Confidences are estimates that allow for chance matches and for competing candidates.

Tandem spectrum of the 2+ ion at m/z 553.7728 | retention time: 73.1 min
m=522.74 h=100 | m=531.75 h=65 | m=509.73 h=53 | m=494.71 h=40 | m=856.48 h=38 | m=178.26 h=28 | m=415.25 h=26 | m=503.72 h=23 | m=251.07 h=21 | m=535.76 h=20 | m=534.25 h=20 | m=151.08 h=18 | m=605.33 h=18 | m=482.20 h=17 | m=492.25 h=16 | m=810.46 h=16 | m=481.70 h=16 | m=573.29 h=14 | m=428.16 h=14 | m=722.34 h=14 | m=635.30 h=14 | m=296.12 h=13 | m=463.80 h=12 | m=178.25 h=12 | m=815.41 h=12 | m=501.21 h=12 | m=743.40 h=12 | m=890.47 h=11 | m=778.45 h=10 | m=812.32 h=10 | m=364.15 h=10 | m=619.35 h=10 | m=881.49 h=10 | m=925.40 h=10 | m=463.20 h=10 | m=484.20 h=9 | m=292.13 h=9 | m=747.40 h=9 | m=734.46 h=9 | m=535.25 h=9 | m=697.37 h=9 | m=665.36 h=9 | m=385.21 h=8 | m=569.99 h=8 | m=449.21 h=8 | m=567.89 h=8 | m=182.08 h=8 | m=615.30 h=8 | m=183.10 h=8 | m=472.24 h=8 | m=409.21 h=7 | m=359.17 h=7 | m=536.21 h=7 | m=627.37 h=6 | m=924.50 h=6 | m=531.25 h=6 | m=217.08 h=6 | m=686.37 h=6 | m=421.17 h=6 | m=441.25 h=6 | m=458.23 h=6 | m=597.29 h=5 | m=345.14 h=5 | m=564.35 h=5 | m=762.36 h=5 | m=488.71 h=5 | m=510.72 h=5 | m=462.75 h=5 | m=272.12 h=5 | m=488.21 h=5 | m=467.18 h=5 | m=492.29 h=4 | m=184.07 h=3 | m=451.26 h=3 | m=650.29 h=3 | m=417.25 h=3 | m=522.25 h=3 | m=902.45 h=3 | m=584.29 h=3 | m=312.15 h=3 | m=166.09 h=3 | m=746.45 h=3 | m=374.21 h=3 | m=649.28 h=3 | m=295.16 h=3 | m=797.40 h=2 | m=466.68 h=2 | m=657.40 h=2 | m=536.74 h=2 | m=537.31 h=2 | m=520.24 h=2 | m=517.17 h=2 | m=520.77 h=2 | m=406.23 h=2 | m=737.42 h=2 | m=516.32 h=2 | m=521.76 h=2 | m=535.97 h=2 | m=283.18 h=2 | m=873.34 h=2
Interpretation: AEALSTLESW, 90%
Modifications: none | Molecular formula: C49H75N11O18 | Calculated mass: 1105.5292 Da | Precursor error: +1.7 ppm | Matched intensity: 11% | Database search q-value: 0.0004 | Organism: Homo sapiens | Measured neutral mass: 1105.531 Da
Peak identities: 272.12 -> b3 | 292.13 -> y2 | 385.21 -> b4 | 421.17 -> y3 | 472.24 -> b5 | 534.25 -> y4 | 573.29 -> b6 | 635.30 -> y5 | 686.37 -> b7 | 722.34 -> y6 | 797.40 -> b8-H2O | 815.41 -> b8 | 902.45 -> b9
Probably mixed in: QVMPQLLNY/2 at m/z 553.29, with 182.08 -> y1 | 296.12 -> y2 | 359.17 -> b3 | 409.21 -> y3 | 584.29 -> b5 | 697.37 -> b6 | 747.40 -> y6 | 810.46 -> b7 | 924.50 -> b8

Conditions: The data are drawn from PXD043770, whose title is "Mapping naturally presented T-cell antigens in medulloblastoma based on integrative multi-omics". Species: Homo sapiens. Conditions of this sample: material: brain tumor tissue; clinical group: medulloblastoma; extract: HLA class I immunoprecipitation (W6/32). Digestion enzyme: none used. MS/MS on Orbitrap Fusion Lumos, fragmentation by CID.